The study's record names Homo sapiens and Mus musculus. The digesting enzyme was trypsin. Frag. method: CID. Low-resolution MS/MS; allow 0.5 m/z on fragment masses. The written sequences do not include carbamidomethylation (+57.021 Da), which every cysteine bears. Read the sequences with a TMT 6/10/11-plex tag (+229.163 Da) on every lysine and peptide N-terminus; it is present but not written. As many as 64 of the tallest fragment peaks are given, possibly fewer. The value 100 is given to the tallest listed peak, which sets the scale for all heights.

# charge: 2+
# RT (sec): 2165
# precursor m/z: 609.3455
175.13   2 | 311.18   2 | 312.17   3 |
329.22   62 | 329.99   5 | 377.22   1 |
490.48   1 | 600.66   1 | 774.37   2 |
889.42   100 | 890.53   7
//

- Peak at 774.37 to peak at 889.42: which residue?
  Spacing 115.05 -> aspartate (D), residue mass 115.03.

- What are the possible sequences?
  FLNAVDPGR
Probability correct: 99%
Alternative assignments: n/a

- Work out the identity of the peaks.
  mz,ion
175.13,y1
311.18,y3-H2O
312.17,y3-NH3
329.22,y3
377.22,b1
774.37,b5
889.42,b6
890.53,b6 13C

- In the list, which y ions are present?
  y1 and y3.

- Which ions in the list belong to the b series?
  b1, b5 and b6.